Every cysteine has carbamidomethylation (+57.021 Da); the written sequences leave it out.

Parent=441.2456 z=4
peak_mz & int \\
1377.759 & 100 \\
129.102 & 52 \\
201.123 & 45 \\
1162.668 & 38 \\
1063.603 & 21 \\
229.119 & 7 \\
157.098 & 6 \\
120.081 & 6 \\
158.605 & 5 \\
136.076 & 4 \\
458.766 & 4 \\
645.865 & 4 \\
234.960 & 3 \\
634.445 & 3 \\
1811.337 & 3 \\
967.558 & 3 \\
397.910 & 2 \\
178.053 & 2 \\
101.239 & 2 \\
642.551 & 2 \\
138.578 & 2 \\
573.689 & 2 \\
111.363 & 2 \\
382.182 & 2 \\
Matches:
1. GVDISQVFSAKDIARR 0.90
Theoretical neutral mass: 1760.9533 Da
Mass error: -0.0 ppm
Share of listed intensity explained: 88%
Backbone bonds with an ion: 6 of 15
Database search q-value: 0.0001
Protein match: Glycine betaine/proline betaine transport system ATP-binding protein ProV (proV, P14175)
Location: 267-282
Measured neutral mass: 1760.953 Da
Residues the ladder does not order: G1-V2, D3-I4, S9-R16
Peak identities:
m/z 1377.759: y(12)
m/z 129.102: a(2)
m/z 201.123: int IS
m/z 1162.668: y(10)
m/z 1063.603: y(9)
m/z 229.119: int DI
m/z 157.098: b(2)
m/z 120.081: immonium F
m/z 458.766: y(8)++
m/z 645.865: y(11)++

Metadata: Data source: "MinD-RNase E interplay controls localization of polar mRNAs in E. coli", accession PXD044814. Material from Escherichia coli was analysed. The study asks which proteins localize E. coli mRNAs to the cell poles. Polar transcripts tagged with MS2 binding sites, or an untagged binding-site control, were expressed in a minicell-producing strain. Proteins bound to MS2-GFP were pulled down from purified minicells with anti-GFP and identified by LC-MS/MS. Conditions of this sample: strain: chi1488 (minicell-producing); material: minicells (cell poles); extract: anti-GFP pull-down of MS2-GFP-bound RNA, on-bead tryptic digest. Protease used: trypsin. Spectra were acquired on Q Exactive Plus. Charge deconvolution was applied to those fragments whose charge was readable.